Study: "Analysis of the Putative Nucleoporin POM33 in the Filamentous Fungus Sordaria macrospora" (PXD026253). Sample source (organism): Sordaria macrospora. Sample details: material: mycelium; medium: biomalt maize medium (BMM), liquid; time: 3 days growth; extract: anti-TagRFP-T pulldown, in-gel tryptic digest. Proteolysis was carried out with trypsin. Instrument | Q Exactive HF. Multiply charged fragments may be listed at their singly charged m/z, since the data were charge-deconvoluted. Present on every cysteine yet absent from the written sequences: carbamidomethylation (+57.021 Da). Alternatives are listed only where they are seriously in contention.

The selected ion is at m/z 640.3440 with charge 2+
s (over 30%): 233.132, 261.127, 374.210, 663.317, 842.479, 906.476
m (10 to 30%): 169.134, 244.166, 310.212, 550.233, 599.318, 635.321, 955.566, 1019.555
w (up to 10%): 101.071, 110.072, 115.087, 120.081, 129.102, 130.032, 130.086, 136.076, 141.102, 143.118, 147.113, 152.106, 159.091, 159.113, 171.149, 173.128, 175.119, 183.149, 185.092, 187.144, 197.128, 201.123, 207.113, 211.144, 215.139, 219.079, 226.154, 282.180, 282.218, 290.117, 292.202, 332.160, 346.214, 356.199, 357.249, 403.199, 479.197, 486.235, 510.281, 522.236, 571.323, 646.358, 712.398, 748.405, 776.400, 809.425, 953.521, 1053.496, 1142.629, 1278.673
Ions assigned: 129.10 y(1)-H2O+, 130.09 y(1)-NH3+, 136.08 immonium Y, 147.11 y(1)+, 183.15 int(LP-CO), 197.13 b(2)-CH4SO+, 211.14 int(LP), 219.08 int(AM[Oxidation]), 226.15 y(2)-H2O+, 233.13 a(2)+, 244.17 y(2)+, 261.13 b(2)+, 282.18 int(ALP), 290.12 int(AM[Oxidation]A), 310.21 b(3)-CH4SO+, 332.16 int(PYA), 346.21 a(3)+, 356.20 b(3)-H2O+, 357.25 y(3)+, 374.21 b(3)+, 403.20 int(AM[Oxidation]AL), 479.20 int(PYAM[Oxidation]), 510.28 y(9)++, 550.23 int(PYAM[Oxidation]A), 646.36 y(6)+, 663.32 int(PYAM[Oxidation]AL), 809.43 y(7)+, 842.48 y(8)-CH4SO+, 906.48 y(8)+, 955.57 y(9)-CH4SO+, 1019.56 y(9)+
Best candidate: M[Oxidation]ILPYAM[Oxidation]ALPK (99%)
Modified residues: oxidation on M1 and oxidation on M7 | Molecular formula: C59H98N12O15S2 | Monoisotopic mass: 1278.6716 Da | Intensity explained: 78% | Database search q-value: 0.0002 | Organism: Sordaria macrospora | Observed mass: 1278.673 Da | Stretches of unproven order: M1-I2, A6-A8